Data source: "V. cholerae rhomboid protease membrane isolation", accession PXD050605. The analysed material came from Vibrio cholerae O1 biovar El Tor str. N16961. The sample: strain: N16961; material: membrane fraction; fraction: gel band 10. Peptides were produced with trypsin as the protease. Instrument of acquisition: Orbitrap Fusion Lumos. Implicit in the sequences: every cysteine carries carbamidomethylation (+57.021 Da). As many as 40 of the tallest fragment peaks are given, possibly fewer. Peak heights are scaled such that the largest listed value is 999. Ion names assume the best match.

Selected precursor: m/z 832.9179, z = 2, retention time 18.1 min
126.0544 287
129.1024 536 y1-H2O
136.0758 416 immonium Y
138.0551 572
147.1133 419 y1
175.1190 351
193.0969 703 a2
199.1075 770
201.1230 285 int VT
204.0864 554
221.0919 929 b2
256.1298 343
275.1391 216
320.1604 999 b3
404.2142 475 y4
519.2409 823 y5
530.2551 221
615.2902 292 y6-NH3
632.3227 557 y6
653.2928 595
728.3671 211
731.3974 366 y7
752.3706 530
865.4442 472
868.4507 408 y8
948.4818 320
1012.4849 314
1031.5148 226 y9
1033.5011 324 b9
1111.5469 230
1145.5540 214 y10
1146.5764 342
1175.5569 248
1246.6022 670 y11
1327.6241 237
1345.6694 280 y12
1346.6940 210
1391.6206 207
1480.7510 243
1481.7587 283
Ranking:
1. GYVVTNYHVIN(+0.98)GAEK	very high
Modifications: deamidation on N11 | Formula: C75H113N19O24 | Calculated monoisotopic mass: 1663.8206 Da | Backbone bonds with an ion: 11 of 14 | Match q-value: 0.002 | Order taken from the database: G1-Y2, G12-E14